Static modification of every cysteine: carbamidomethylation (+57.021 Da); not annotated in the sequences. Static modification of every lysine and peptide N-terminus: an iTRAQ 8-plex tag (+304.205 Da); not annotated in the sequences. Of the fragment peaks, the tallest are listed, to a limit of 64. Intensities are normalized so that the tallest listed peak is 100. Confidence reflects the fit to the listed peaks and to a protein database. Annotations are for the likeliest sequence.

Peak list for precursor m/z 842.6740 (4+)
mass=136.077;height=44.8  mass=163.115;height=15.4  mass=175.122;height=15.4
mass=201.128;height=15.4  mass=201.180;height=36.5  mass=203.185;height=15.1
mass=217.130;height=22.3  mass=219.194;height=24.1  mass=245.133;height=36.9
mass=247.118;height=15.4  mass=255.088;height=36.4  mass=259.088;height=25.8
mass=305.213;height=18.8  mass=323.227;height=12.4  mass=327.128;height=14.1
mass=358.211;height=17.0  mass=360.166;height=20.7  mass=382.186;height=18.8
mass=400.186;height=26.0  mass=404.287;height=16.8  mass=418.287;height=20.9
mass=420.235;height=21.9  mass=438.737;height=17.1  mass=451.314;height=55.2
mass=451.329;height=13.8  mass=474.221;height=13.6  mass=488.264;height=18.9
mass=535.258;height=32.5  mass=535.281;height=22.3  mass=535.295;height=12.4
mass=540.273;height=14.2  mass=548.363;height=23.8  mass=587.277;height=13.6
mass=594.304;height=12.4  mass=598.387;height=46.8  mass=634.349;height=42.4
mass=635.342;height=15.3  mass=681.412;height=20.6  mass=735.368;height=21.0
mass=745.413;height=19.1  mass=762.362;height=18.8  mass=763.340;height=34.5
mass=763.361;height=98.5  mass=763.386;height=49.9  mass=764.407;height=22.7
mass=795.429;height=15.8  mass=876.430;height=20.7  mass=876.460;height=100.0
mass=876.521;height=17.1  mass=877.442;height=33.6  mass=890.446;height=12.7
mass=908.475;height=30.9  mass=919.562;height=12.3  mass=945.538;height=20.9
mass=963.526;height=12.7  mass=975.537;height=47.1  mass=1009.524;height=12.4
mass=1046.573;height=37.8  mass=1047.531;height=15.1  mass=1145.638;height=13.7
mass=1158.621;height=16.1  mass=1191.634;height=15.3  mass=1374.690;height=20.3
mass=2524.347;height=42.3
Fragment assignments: y(1) +K at 451.314, y(2) +F at 598.387, y(3) +M(ox) at 745.413, y(4) +Y at 908.475, y(5) +T at 1009.524, b(1) +D at 420.235, b(2) +D at 535.258, b(4) +VE at 763.386, b(5) +L at 876.460, b(6) +V at 975.537, b(7) +A at 1046.573, b(8) +V at 1145.638, b(10) +ND at 1374.690, int. NDP at 327.128, int. PFI at 358.211, immonium Y at 136.077
Potential peptides: {"DDVELVAVNDPFITTDYM(ox)TYM(ox)FK": "99%"}
PTMs: oxidation on M18 and oxidation on M21 | Explained intensity: 35% | Bond coverage: 13 of 22

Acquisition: Sample species: Arachis hypogaea. Sample conditions: run type: fraction series; material: shell; extract: high-pH reversed-phase peptide fraction; itraq channels: mixed treatment conditions. Proteins were proteolysed with trypsin. Run on TripleTOF 5600.